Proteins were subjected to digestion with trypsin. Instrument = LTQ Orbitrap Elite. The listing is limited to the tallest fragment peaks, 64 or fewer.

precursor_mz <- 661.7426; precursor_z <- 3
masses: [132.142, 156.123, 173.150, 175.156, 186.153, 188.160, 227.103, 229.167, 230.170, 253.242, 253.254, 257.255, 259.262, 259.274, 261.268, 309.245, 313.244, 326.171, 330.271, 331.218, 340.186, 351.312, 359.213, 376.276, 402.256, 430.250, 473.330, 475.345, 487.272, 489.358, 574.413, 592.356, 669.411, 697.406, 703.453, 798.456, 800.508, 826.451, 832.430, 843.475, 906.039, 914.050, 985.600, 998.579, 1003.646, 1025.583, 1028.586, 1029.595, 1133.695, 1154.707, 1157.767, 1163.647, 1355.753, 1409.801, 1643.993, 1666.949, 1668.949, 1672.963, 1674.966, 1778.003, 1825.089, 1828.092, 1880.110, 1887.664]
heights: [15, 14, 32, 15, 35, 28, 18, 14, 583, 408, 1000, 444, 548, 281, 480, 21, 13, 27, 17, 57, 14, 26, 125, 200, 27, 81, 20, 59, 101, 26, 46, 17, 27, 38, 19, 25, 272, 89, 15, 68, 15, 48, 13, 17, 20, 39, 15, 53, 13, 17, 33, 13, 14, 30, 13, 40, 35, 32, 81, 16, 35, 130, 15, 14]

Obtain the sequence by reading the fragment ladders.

Precursor (3+) at m/z 661.7426: neutral mass 1982.206 Da.

y fragments, read from the C-terminus, starting with one water and one proton (19.018):
y1 376.276: +357.258 = K(+229.16)
y2 475.345: +99.069 = V
y3 574.413: +99.068 = V
y4 703.453: +129.040 = E
y5 800.508: +97.055 = P
y6 1157.767: +357.259 = K(+229.16)
Beyond the last y ion, up to the whole peptide (MH+): 825.45 = a gap, left open

b series | from N-terminus | start H+ (1.007):
b1 359.213: +358.206 = E with the terminal +229.16
b2 430.250: +71.037 = A
b3 487.272: +57.022 = G
b5 697.406: +210.134 = maybe L/I + P; order not shown
b6 826.451: +129.045 = E
b(n) 1409.801: +583.350 = a gap, left open
Subtracting water and the last b ion from MH+: 555.40 = a gap, left open

That gives (+229.16)-EAG(210.134 Da)EK(+229.16)PEVVK(+229.16); these steps do not settle the rest.

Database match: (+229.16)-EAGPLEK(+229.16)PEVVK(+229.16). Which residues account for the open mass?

210.134: PL, 210.137 by calculation
Whole peptide: calculated 1982.202 Da, measured 1982.206.

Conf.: 99%
Matched peaks: {"230.170": "intact tag", "331.218": "a1", "359.213": "b1", "376.276": "y1", "402.256": "a2", "430.250": "b2", "475.345": "y2", "487.272": "b3", "574.413": "y3", "592.356": "b7 2+", "669.411": "a5", "697.406": "b5", "703.453": "y4", "798.456": "a6", "800.508": "y5", "826.451": "b6", "1157.767": "y6", "1409.801": "b9"}